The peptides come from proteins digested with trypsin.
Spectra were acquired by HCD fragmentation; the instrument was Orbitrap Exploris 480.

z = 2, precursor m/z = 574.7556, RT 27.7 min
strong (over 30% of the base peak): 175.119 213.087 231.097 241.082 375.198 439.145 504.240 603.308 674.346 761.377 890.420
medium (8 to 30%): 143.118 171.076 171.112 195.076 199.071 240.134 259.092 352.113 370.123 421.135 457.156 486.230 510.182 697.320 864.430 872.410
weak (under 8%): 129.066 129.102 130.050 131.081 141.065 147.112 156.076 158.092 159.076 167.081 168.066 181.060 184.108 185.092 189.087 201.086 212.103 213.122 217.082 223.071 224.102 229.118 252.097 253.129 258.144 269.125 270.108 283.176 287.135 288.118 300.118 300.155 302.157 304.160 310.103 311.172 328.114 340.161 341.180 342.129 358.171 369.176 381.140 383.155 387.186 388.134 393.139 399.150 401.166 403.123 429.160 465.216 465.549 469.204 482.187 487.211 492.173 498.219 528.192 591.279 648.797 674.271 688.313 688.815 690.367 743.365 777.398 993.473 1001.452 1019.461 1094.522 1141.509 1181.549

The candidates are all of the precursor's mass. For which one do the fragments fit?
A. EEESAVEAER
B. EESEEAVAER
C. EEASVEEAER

Chosen: A (EEESAVEAER). Matched b and y fragment ions: 12 for A, 7 for B and 7 for C.

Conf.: confident
Assignments:
761.38  y7
603.31  y5
504.24  y4
890.42  y8
241.08  b2-H2O
674.35  y6
231.10  a2
375.20  y3
175.12  y1
259.09  b2
143.12  internal-AV-CO
199.07  internal-ES-H2O
171.11  internal-AV
872.41  y8-H2O
370.12  b3-H2O
457.16  b4-H2O
486.23  y4-H2O
240.13  internal-SAV-H2O
159.08  internal-SA
258.14  internal-SAV
358.17  y3-NH3
217.08  internal-ES
304.16  y2
270.11  internal-ESA-H2O
131.08  internal-SA-CO
743.37  y7-H2O
1019.46  y9
189.09  internal-ES-CO
528.19  b5-H2O
287.14  y2-NH3
388.13  b3
158.09  y1-NH3
229.12  internal-VE
201.09  internal-EA
288.12  internal-ESA
487.21  y4-NH3
1001.45  y9-H2O
387.19  internal-ESAV
300.16  internal-AVE
302.16  y5++
141.07  internal-SA-H2O